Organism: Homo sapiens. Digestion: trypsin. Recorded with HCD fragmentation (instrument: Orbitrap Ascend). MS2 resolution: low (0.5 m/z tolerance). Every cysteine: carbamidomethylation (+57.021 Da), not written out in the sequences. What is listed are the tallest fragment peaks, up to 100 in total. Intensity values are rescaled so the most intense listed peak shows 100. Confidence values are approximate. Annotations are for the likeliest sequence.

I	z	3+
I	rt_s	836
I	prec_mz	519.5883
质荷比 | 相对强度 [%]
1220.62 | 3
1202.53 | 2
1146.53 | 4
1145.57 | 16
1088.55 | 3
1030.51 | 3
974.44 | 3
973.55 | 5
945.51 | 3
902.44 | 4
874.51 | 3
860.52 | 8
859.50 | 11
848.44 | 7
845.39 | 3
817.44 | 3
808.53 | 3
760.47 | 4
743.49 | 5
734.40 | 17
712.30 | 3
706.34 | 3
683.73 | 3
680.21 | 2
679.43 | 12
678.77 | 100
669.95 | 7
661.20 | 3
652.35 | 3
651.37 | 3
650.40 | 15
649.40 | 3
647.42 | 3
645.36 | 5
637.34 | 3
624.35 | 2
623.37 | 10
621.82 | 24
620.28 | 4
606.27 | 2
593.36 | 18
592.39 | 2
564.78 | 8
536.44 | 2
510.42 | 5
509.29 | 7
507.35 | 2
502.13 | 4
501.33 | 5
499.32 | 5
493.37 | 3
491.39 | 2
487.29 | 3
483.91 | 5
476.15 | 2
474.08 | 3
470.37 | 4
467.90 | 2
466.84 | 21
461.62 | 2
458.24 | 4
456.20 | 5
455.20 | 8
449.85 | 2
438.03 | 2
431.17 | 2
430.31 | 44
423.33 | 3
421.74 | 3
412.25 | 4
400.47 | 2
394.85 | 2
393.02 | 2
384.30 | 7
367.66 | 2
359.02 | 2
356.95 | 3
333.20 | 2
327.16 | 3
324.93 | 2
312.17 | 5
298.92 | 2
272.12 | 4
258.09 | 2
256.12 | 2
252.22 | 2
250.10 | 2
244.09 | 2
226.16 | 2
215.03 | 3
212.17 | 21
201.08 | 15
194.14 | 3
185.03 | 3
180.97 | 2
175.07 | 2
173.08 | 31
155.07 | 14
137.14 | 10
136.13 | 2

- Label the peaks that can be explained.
  y1+: 155.07
y2+: 212.17
y3+: 327.16
y4+: 384.30
y5+: 455.20
y7+: 623.37
y10+: 848.44
y12++: 536.44
y13++: 564.78
y14++: 593.36
y15++: 621.82
y16++: 650.40
y17++: 678.77
y18++: 743.49
b2+: 201.08
b3+: 258.09
y1-H2O+: 137.14
y2-H2O+: 194.14
y6-NH3+: 509.29
a2+: 173.08
a15+: 1145.57
y9-NH3+ or y18-H2O++: 734.40
y7+ isotope: 624.35

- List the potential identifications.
  AEGGGGGGR[Label:13C(6)15N(4)]PGAPAAGDGK[Label:13C(6)15N(2)]
Conf.: confident, 99%